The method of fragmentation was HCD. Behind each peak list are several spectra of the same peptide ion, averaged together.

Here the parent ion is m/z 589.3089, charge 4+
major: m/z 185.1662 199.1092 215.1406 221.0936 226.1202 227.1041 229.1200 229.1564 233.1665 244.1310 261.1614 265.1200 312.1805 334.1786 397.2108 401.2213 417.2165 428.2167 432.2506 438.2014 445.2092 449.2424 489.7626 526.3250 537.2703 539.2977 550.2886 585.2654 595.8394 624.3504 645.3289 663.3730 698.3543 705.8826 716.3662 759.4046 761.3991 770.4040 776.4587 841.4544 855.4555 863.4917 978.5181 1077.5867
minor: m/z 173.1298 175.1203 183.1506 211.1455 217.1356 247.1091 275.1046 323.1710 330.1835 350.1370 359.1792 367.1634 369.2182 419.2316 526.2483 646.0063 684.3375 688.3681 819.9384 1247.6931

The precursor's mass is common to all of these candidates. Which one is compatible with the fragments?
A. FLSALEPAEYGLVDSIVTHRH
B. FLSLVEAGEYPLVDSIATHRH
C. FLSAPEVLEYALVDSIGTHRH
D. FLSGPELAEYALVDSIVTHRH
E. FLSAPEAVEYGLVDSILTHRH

Chosen: E (FLSAPEAVEYGLVDSILTHRH). Compare the matched b and y ions: 6 for A, 4 for B, 8 for C, 8 for D and 23 for E.

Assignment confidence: confident
Peak assignments:
y11++ 624.3504
y12++ 705.8826
y8+ 978.5181
a2+ 233.1665
y5+ 663.3730
y4+ 550.2886
y13++ 770.4040
y9++ 539.2977
PE internal 227.1041
y7+ 863.4917
b7+ 716.3662
y9+ 1077.5867
y13-H2O++ 761.3991
y3+ 449.2424
y8++ 489.7626
b2+ 261.1614
b7-H2O+ 698.3543
b6+ 645.3289
y2+ 312.1805
PEAV internal 397.2108
y7++ 432.2506
y10++ 595.8394
YGL internal 334.1786
VE internal 229.1200
PE-CO internal 199.1092
LT internal 215.1406
b4-H2O+ 401.2213
y6+ 776.4587
y15++ 855.4555
YG internal 221.0936
y14++ 819.9384
EYG internal 350.1370
b3-H2O+ 330.1835
y11+ 1247.6931
y17+++ 646.0063
b4+ 419.2316
LSAP internal 369.2182
PEAVE internal 526.2483
a7+ 688.3681